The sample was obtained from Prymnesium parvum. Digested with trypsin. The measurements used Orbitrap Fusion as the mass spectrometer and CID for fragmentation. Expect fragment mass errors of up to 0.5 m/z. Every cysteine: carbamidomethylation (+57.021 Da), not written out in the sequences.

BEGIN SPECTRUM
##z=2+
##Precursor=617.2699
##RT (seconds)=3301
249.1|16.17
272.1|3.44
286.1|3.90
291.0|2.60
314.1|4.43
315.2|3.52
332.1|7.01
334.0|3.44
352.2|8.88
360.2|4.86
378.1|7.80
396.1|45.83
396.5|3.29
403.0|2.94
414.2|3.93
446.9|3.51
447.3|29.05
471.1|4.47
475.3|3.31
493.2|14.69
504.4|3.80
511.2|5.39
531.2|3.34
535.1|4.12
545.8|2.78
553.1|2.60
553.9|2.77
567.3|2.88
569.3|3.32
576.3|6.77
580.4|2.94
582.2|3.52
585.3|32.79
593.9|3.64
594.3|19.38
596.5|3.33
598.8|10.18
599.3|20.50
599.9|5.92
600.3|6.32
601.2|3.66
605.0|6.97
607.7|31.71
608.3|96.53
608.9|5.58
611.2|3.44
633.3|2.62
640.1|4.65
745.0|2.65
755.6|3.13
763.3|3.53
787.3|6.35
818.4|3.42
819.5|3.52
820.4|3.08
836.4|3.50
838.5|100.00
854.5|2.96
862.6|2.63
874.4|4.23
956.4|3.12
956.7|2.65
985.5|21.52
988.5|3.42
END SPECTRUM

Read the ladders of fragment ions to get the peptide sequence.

Neutral precursor mass: 1232.525 Da, from m/z 617.2699 at charge 2+.

The y series is read from the C-terminus and starts from water plus a proton (19.018):
y ion 360.2: +341.2 = residues not identified by this step
y ion 447.3: +87.1 = S
y ion 594.3: +147.0 = F
y ion 838.5: +244.2 = a gap, perhaps D + E, or F + P, or L/I + M, or M(+15.99) + P
y ion 985.5: +147.0 = a gap consistent with F, or M(+15.99)
Final y -> MH+: 248.0 = a gap, perhaps F + T, or M(+15.99) + T

b fragments, read from the N-terminus, starting with one proton (1.007):
b2 249.1: +248.1 = a gap, perhaps F + T, or M(+15.99) + T
b3 396.1: +147.0 = a gap consistent with F, or M(+15.99)
b4 493.2: +97.1 = P
b6 787.3: +294.1 = a gap, perhaps F + F, or F + M(+15.99), or M + Y, or M(+15.99) + M(+15.99)
b7 874.4: +87.1 = S
b8 988.5: +114.1 = N
Delta (MH+ - H2O - last b): 227.0 = a gap, perhaps A + R, or K/Q + V, or L/I + N

b 493.2 plus y 594.3 differs from the neutral mass plus two protons by 147.0 = F

What the steps support is [gap 248.1][gap 147.0]PFFSN[gap 227.0]; they leave the rest open.

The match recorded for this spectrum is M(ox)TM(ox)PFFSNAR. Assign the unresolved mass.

248.1 = M(ox)T (calculated 248.083)
147.0 = M(ox) (calculated 147.035)
227.0 = AR (calculated 227.138)
Its calculated mass is 1232.532 Da, and the precursor gives 1232.525.

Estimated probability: 99%
Annotation:
249.1,b2
360.2,y3
378.1,b3-H2O
396.1,b3
447.3,y4
475.3,b4-H2O
493.2,b4
576.3,y5-H2O
594.3,y5
608.3,precursor-H2O^2
787.3,b6
838.5,y7
874.4,b7
985.5,y8
988.5,b8